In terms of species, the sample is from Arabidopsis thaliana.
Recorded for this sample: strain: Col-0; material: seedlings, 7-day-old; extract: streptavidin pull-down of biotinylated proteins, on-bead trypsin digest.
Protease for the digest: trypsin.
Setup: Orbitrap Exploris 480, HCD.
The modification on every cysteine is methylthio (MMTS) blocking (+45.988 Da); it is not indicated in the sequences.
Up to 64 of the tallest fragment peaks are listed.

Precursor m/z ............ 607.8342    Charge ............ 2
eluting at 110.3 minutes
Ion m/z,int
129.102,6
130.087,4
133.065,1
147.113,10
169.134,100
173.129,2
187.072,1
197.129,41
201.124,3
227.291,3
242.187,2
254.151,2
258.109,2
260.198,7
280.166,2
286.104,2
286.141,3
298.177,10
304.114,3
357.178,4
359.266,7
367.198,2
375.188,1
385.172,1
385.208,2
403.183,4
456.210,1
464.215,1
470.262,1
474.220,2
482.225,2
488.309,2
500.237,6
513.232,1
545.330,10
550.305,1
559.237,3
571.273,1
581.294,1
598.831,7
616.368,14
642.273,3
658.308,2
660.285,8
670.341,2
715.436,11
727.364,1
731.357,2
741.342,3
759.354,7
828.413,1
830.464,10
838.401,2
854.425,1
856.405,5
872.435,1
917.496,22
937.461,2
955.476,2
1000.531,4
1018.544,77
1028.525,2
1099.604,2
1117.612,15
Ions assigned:
169.134 → a2
1018.544 → y10
197.129 → b2
917.496 → y9
1117.612 → y11
616.368 → y6
715.436 → y7
298.177 → b3
545.330 → y5
830.464 → y8
147.113 → y1
598.831 → prec-H2O++
260.198 → y2
359.266 → y3
500.237 → b5
129.102 → y1-H2O
856.405 → b9
130.087 → y1-NH3
1000.531 → y10-H2O
357.178 → int(VAGE)
403.183 → int(VTSD)
201.124 → int(VT)
286.141 → int(DVA)
304.114 → int(TSD)
488.309 → y4
258.109 → int(AGE)
280.166 → b3-H2O
838.401 → b9-H2O
1099.604 → y11-H2O
482.225 → b5-H2O
955.476 → b10
385.208 → b4
670.341 → b7
937.461 → b10-H2O
173.129 → int(VT-CO)
286.104 → int(TSD-H2O)
367.198 → b4-H2O
242.187 → y2-H2O
550.305 → y11-H2O++
187.072 → int(GE)
581.294 → b6-H2O
828.413 → a9
727.364 → b8
Peptide matches:
- PVTSDVAGEVLK	secure
PTMs: none | Elemental formula: C53H91N13O19 | Share of listed intensity explained: 89% | Backbone bonds with an ion: 11 of 11 | Precursor neutral mass: 1213.654 Da | Order not fixed by the main ion series: none